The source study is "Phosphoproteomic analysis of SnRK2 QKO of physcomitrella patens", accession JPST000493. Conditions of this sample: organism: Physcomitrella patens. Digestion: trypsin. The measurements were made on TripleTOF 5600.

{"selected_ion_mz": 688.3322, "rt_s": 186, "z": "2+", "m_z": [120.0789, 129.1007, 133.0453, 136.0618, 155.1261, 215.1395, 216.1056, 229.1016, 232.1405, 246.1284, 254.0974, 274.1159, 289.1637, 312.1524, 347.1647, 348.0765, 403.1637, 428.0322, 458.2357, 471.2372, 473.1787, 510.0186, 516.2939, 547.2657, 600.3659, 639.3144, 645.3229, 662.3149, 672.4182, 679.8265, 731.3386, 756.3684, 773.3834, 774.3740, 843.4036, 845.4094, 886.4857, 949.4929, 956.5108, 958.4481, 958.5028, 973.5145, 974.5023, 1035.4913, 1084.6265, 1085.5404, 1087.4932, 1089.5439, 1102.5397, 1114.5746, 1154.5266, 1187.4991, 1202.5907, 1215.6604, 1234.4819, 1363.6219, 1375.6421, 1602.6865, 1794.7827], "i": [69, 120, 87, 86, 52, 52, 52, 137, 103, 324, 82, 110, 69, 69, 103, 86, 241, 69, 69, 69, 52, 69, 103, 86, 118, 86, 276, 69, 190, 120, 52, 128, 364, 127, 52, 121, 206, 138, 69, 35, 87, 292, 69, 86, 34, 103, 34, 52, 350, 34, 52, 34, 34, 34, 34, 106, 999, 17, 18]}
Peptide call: C[Carbamidomethyl]LESLQENINR
Estimated probability: 99%
Alternative assignments: n/a
Modifications: carbamidomethylation on C1
Monoisotopic mass: 1374.6562 Da
Mass error: -4.6 ppm
Neutral mass: 1374.650 Da
Assigned peaks: 133.0453 a1, 246.1284 a2, 289.1637 y2, 403.1637 b3, 516.2939 y4, 645.3229 y5, 679.8265 p-NH3^2, 731.3386 b6, 756.3684 y6-NH3, 773.3834 y6, 886.4857 y7, 973.5145 y8, 1085.5404 y9-NH3, 1087.4932 b9, 1102.5397 y9
Likely also present: GADSSLANIEADGR [z=2] - 232.1405 y2, 347.1647 y3, 774.3740 y7, 845.4094 y8, 958.4481 b10